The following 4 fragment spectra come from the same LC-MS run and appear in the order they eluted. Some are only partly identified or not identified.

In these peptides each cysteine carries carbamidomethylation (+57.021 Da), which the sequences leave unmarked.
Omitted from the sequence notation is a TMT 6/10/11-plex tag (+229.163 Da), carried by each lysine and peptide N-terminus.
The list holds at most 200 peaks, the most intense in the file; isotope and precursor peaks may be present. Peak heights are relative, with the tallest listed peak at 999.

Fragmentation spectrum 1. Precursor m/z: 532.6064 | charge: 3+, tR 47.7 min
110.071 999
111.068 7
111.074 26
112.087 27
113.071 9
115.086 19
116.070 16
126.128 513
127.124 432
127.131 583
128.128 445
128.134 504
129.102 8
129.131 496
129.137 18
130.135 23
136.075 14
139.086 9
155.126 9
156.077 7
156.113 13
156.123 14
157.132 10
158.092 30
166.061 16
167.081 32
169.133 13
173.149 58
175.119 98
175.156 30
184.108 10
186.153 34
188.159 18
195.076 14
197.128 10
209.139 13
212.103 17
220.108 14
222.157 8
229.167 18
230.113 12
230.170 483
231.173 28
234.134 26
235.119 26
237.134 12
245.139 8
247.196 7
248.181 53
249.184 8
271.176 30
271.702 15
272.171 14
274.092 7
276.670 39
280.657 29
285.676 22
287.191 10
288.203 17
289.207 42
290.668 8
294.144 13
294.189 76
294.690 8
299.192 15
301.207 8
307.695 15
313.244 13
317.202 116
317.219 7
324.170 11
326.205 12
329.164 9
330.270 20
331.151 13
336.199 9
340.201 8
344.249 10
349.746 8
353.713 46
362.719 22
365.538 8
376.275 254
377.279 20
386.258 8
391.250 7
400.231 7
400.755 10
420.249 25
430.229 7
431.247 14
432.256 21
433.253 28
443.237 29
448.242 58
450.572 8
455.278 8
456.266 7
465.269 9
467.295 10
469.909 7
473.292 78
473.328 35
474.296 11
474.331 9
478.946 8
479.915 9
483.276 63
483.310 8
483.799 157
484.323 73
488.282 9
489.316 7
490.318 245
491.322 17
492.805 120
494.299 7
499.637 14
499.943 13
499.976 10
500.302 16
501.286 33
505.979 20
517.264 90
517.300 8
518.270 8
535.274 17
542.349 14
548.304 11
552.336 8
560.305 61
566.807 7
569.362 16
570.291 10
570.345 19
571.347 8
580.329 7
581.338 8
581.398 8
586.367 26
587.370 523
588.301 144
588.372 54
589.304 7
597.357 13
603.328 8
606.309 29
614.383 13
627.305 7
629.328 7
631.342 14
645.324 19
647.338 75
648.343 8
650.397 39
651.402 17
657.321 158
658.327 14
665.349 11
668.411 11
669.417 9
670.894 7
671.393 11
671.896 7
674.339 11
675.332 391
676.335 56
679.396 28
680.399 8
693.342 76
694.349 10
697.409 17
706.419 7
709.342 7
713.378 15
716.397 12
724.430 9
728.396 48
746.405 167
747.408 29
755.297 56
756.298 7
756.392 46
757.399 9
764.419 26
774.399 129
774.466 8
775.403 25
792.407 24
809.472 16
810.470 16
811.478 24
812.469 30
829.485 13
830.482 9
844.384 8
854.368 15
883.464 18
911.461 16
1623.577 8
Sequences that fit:
#1 SMSAS(+79.97)VHPNK, probability 75%
#2 SMS(+79.97)ASVHPNK, probability 20%
Ion assignments under the best match: y1 at 376.275, y2 at 490.318, y3 at 587.370, y3^2 at 294.189, y4 at 724.430, y4^2 at 362.719, b1 at 317.202, b2 at 448.242, b3 at 535.274, b4 at 606.309, y2-NH3 at 473.292, y3-H2O at 569.362, y3-NH3 at 570.345, y3-NH3^2 at 285.676, y4-H2O at 706.419, b2-H2O at 430.229, b3-H2O at 517.264, b4-H2O at 588.301, b5-H3PO4 at 675.332, b5-H2O at 755.297, b6-H3PO4 at 774.399, b6-H2O at 854.368, b7-H3PO4 at 911.461, a1 at 289.207, a2 at 420.249, precursor-H3PO4^3 at 499.943, int. PN-CO at 184.108, int. VH-CO at 209.139, int. PN at 212.103, int. HP at 235.119, int. VH at 237.134, Imm-H at 110.071, cleaved tag at 230.170, reporter ion at 126.128, reporter ion at 127.124, reporter ion at 127.131, reporter ion at 128.128, reporter ion at 128.134, reporter ion at 129.131, reporter ion at 129.137, reporter ion at 130.135, Imm-H M+1 at 111.074, cleaved tag M+1 at 231.173, y3^2 M+1 at 294.690, y1 M+1 at 377.279, y2-NH3 M+1 at 474.296, y2 M+1 at 491.322, b3-H2O M+1 at 518.270, y3-NH3 M+1 at 571.347, y3 M+1 at 588.372, b4-H2O M+1 at 589.304, b5-H3PO4 M+1 at 676.335, b5-H2O M+1 at 756.298, b6-H3PO4 M+1 at 775.403

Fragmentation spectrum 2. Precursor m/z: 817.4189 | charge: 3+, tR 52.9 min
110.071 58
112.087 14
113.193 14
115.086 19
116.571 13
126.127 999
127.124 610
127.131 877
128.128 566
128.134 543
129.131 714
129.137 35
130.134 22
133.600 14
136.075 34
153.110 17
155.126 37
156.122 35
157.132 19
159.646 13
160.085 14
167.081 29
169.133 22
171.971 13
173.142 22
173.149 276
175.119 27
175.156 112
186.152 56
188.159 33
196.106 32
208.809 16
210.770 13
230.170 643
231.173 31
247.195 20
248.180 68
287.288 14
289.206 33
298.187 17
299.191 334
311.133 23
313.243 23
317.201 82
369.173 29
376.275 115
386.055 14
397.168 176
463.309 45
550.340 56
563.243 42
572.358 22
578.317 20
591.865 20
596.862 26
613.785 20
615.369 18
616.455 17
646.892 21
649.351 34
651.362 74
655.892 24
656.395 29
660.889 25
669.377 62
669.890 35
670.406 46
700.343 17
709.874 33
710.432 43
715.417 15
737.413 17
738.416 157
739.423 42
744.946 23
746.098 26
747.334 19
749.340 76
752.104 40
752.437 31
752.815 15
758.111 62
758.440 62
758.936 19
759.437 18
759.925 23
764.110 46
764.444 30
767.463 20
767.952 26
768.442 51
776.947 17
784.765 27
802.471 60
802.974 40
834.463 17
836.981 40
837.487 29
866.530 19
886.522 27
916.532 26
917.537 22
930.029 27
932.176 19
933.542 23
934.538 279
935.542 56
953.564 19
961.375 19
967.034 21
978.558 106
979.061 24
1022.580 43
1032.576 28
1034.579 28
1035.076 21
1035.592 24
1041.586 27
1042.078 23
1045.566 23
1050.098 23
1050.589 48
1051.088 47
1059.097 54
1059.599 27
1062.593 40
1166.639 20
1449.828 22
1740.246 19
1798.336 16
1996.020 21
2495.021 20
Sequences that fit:
#1 S(+79.97)PSVS(+79.97)PSKQPVSTSSK, probability 65%
#2 S(+79.97)PSVSPS(+79.97)KQPVSTSSK, probability 20%
Ion assignments under the best match: y1 at 376.275, y2 at 463.309, y3 at 550.340, y5 at 738.416, y7 at 934.538, y8 at 1062.593, y9^2 at 710.432, y11^2 at 802.471, b1 at 397.168, y7-H2O at 916.532, y8-NH3 at 1045.566, y10-H2O^2 at 744.946, y12-H3PO4^2 at 836.981, y13-H3PO4^2 at 886.522, y14-H3PO4^2 at 930.029, y15-H3PO4^2 at 978.558, b3-H2O at 563.243, b5-H3PO4 at 749.340, b9-H3PO4^2 at 709.874, a1 at 369.173, precursor-H3PO4^3 at 784.765, int. PSKQ at 670.406, int. PSKQP at 767.463, int. PSKQPV at 866.530, cleaved tag at 230.170, reporter ion at 126.127, reporter ion at 127.124, reporter ion at 127.131, reporter ion at 128.128, reporter ion at 128.134, reporter ion at 129.131, reporter ion at 129.137, reporter ion at 130.134, cleaved tag M+1 at 231.173, y5 M+1 at 739.423, y11^2 M+1 at 802.974, y12-H3PO4^2 M+1 at 837.487, y7-H2O M+1 at 917.537, y7 M+1 at 935.542, y15-H3PO4^2 M+1 at 979.061

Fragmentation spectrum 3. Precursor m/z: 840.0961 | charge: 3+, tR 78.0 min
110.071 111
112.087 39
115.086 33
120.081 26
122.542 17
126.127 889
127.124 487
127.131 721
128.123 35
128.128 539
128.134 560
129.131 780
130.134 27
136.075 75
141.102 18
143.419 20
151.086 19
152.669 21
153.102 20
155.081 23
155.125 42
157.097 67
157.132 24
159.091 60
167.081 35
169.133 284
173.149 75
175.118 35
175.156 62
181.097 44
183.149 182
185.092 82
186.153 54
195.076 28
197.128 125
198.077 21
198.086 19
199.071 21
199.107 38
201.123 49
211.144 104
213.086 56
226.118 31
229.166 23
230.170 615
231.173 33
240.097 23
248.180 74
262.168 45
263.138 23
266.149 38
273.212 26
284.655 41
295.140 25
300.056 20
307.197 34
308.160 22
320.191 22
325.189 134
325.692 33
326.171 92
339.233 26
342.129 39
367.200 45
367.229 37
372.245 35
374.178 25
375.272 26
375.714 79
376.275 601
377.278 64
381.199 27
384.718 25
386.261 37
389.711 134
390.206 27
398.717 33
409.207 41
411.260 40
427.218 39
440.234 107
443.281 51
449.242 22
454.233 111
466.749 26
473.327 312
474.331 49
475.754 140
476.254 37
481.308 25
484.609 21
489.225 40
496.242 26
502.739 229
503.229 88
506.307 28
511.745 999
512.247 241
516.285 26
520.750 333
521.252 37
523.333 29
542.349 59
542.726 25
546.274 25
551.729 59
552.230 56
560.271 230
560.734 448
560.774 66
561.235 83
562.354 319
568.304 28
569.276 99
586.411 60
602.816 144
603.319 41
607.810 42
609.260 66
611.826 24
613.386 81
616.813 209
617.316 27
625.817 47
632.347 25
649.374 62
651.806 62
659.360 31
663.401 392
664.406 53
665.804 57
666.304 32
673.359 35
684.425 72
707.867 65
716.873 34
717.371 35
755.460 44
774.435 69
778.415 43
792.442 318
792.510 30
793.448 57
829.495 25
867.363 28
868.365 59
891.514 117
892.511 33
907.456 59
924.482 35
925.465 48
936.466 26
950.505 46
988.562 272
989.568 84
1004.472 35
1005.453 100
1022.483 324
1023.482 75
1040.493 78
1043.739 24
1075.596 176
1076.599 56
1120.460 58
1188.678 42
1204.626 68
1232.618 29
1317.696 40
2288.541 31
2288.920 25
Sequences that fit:
#1 HRGS(+79.97)EEDPLLSPVETWK, probability 99%
Ion assignments: y1 at 376.275, y2 at 562.354, y3 at 663.401, y4 at 792.442, y5 at 891.514, y6 at 988.562, y7 at 1075.596, y8 at 1188.678, b1 at 367.229, b2 at 523.333, b2^2 at 262.168, b4^2 at 374.178, b7 at 1120.460, b7^2 at 560.734, b8^2 at 609.260, b9^2 at 665.804, y4-H2O at 774.435, b2-NH3 at 506.307, b4-H3PO4 at 649.374, b4-H3PO4^2 at 325.189, b5-H3PO4 at 778.415, b5-H3PO4^2 at 389.711, b6-H3PO4 at 907.456, b6-H3PO4^2 at 454.233, b7-H3PO4 at 1022.483, b7-H3PO4^2 at 511.745, b7-H2O^2 at 551.729, b8-H3PO4^2 at 560.271, b9-H3PO4 at 1232.618, b9-H3PO4^2 at 616.813, b10-H3PO4^2 at 673.359, b11-H3PO4^2 at 716.873, a1 at 339.233, int. SP-CO at 157.097, int. SP-H2O at 167.081, int. PV-CO at 169.133, int. PL-CO at 183.149, int. SP at 185.092, int. PV at 197.128, int. LS at 201.123, int. PL at 211.144, int. DP at 213.086, int. DPL at 326.171, int. EDP at 342.129, int. PLLS at 411.260, int. PVET at 427.218, Imm-H at 110.071, Imm-R-NH3 at 112.087, Imm-W at 159.091, cleaved tag at 230.170, reporter ion at 126.127, reporter ion at 127.124, reporter ion at 127.131, reporter ion at 128.123, reporter ion at 128.128, reporter ion at 128.134, reporter ion at 129.131, reporter ion at 130.134, cleaved tag M+1 at 231.173, b4-H3PO4^2 M+1 at 325.692, y1 M+1 at 377.278, b7-H3PO4^2 M+1 at 512.247, b7-H2O^2 M+1 at 552.230, b8-H3PO4^2 M+1 at 560.774, b7^2 M+1 at 561.235, b9-H3PO4^2 M+1 at 617.316, y3 M+1 at 664.406, b9^2 M+1 at 666.304, b11-H3PO4^2 M+1 at 717.371, y4 M+1 at 793.448, y5 M+1 at 892.511, y6 M+1 at 989.568, b7-H3PO4 M+1 at 1023.482, y7 M+1 at 1076.599

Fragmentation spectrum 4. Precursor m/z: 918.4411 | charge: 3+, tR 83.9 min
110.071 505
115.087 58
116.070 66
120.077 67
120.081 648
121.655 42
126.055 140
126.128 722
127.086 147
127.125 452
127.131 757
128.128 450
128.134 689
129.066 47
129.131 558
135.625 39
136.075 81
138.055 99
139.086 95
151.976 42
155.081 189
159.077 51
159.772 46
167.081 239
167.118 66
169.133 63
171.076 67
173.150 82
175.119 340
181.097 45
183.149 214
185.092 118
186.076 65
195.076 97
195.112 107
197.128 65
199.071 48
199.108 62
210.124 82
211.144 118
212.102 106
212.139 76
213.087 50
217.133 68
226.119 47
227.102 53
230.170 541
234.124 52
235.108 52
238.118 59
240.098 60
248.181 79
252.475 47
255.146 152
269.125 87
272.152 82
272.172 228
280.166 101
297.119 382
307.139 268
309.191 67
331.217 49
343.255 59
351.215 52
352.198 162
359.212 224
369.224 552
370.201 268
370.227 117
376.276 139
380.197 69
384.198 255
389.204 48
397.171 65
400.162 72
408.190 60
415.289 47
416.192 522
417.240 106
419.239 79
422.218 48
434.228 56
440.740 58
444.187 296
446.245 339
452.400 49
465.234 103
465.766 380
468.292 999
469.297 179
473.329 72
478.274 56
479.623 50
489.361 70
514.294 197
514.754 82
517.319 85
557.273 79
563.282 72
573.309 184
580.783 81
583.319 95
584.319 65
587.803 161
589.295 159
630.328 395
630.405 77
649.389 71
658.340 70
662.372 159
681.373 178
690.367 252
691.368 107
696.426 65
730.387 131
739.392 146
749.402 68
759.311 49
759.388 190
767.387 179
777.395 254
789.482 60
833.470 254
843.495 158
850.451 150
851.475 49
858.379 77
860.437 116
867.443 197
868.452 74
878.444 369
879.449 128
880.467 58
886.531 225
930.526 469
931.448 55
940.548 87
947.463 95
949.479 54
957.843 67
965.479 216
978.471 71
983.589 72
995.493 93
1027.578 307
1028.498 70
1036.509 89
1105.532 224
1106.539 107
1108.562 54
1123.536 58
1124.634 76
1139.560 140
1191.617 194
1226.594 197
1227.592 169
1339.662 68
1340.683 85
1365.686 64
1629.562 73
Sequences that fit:
#1 LDDGHLNNS(+79.97)LSSPVQADVYFPR, probability 65%
#2 LDDGHLNNSLSS(+79.97)PVQADVYFPR, probability 25%
#3 LDDGHLNNSLS(+79.97)SPVQADVYFPR, probability 5%
Ion assignments under the best match: y1 at 175.119, y2 at 272.172, y3 at 419.239, y3^2 at 210.124, y5 at 681.373, y7 at 867.443, y8 at 995.493, y10 at 1191.617, y12 at 1365.686, b1 at 343.255, b3 at 573.309, b4 at 630.328, b5 at 767.387, b5^2 at 384.198, b6 at 880.467, b6^2 at 440.740, b8 at 1108.562, y2-NH3 at 255.146, y8-NH3 at 978.471, y10-NH3^2 at 587.803, b9-H3PO4^2 at 589.295, a5 at 739.392, int. YFP at 408.190, int. GHLN at 422.218, Imm-H at 110.071, Imm-F at 120.081, Imm-Y at 136.075, cleaved tag at 230.170, reporter ion at 126.128, reporter ion at 127.125, reporter ion at 127.131, reporter ion at 128.128, reporter ion at 128.134, reporter ion at 129.131, y7 M+1 at 868.452
Probably co-isolated: ESPFSTSAS(+79.97)PLLSGSQHFDVPPR (3+, m/z 918.11): y3 at 369.224, b2 at 446.245, y4 at 468.292, y5 at 583.319, b4 at 690.367, y6 at 730.387, b5 at 777.395, b6 at 878.444, b7 at 965.479, b8 at 1036.509, y10 at 1139.560, y11 at 1226.594

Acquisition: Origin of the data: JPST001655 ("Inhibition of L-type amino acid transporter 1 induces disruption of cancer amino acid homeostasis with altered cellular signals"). Biological source: Homo sapiens. Proteins were subjected to digestion with trypsin. Instrument: Q Exactive.